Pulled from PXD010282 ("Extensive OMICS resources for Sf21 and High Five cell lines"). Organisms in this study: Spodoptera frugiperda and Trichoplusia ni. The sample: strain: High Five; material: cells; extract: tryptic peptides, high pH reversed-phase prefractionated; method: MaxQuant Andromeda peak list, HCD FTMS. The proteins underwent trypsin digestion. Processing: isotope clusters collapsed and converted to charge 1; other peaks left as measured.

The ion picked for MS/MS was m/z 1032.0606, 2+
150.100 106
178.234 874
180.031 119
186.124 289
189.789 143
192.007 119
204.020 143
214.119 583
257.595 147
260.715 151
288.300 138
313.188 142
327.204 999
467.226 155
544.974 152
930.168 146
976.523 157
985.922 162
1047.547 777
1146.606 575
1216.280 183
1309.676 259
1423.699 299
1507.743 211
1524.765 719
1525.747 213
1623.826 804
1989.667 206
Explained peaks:
976.523 → y9
1047.547 → y10
1146.606 → y11
1309.676 → y12
1423.699 → y13
1524.765 → y14
1623.826 → y15
214.119 → b2
327.204 → b3
1507.743 → y14-NH3
186.124 → a2
Matches: {"NVLIVTNYVANDVSSTVVR": "high, 99%"}
Mods: none; Bonds covered: 9 of 18; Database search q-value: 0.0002; Protein: Nicotinamide-nucleotide adenylyltransferase (LOC113495149, A0A7E5VMK7); Position in protein: 209-227; Observed mass: 2062.107 Da; Stretches of unproven order: N1-V2, N11-R19